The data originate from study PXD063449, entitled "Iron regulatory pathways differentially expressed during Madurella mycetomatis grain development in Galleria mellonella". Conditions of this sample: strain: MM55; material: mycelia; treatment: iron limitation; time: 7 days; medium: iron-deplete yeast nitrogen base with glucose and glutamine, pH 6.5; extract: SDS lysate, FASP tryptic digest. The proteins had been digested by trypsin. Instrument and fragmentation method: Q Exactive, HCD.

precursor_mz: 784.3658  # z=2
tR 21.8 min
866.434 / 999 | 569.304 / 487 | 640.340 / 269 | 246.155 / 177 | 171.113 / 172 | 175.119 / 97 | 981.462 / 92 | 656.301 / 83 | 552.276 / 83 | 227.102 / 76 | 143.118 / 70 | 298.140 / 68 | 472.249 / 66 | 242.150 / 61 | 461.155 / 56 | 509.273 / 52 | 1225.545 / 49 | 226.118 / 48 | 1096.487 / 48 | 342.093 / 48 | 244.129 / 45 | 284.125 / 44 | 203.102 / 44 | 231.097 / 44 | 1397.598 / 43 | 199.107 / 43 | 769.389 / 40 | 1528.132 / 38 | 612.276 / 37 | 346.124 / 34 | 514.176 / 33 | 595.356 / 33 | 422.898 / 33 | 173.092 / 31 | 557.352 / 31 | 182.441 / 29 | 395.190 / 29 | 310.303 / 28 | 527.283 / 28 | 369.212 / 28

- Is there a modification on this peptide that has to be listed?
  No modifications to list.

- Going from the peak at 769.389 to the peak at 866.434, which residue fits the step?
  Delta = 97.045; match: proline (P) (residue mass 97.053).

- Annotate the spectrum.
  - y1 +R, 175.119
- y2 +A, 246.155
- y5 +PPE, 569.304
- y6 +A, 640.340
- y7 +E, 769.389
- y8 +P, 866.434
- y9 +D, 981.462
- y11 +ED, 1225.545
- y13 +AT, 1397.598
- b2 +VA, 171.113
- b3 +A, 242.150
- b11, 1096.487
- y5-NH3, 552.276
- a2, 143.118
- int(AT), 173.092
- int(PE-CO), 199.107
- int(TE-CO), 203.102
- int(AAT-H2O), 226.118
- int(PE), 227.102
- int(TE), 231.097
- int(AAT), 244.129
- int(PEA), 298.140
- int(TED), 346.124
- int(PEAP), 395.190
- int(TEDD), 461.155

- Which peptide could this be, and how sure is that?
  VAATEDDPEAPPEAR (prob. 0.99)

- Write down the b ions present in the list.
  b2, b3 and b11.

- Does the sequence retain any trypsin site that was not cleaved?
  None present.

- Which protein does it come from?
  Nucleoporin NUP82 (MMYC01_209799, A0A175VPS7), residues 317 to 331.